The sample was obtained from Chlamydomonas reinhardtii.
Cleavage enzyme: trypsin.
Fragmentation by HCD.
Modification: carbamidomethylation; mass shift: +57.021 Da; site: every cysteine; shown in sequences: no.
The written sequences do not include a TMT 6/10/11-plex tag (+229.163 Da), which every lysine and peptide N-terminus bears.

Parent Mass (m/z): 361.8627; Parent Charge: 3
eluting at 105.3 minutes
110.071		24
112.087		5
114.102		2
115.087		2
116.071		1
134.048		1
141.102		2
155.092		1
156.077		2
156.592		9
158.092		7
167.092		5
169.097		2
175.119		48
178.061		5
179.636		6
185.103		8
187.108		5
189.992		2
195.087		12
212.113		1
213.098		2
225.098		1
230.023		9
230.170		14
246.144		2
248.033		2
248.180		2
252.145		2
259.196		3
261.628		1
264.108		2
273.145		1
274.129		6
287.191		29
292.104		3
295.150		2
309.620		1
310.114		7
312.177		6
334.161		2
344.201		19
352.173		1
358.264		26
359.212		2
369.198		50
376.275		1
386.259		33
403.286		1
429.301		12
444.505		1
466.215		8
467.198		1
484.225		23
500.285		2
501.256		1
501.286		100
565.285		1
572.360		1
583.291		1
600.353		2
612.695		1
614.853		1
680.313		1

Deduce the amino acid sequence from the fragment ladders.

Precursor: m/z 361.8627; charge: 3+; neutral mass: 1082.566 Da.

The y ladder begins at 19.018 (water plus a proton) and is read from the C-terminus:
y1 175.119: +156.101 = R
y2 312.177: +137.058 = H
y3 369.198: +57.021 = G
y4 484.225: +115.027 = D
y5 583.291: +99.066 = V
The last y ion falls 500.28 short of MH+, which corresponds to a gap that could be D + R, after taking off the terminal +229.16

b series, N-terminal end first, starting from the mass of a proton (1.007):
b1 287.191: +286.184 = G with the terminal +229.16
b2 386.259: +99.068 = V
b3 501.286: +115.027 = D
b4 600.353: +99.067 = V

Peptide matched to the spectrum: GVDVDGHR, computed mass 1082.567 Da.

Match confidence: confident, 99%
Annotated peaks:
* 110.071 = immonium H
* 112.087 = immonium R-NH3
* 156.592 = y2(2+)
* 158.092 = y1-NH3
* 167.092 = internal-GH-CO
* 175.119 = y1
* 185.103 = y3(2+)
* 195.087 = internal-GH
* 230.170 = intact tag
* 259.196 = a1
* 287.191 = b1
* 295.150 = y2-NH3
* 310.114 = internal-DGH
* 312.177 = y2
* 352.173 = y3-NH3
* 358.264 = a2
* 369.198 = y3
* 386.259 = b2
* 466.215 = y4-H2O
* 467.198 = y4-NH3
* 484.225 = y4
* 501.286 = b3
* 565.285 = y5-H2O
* 572.360 = a4
* 583.291 = y5
* 600.353 = b4
* 680.313 = y6-H2O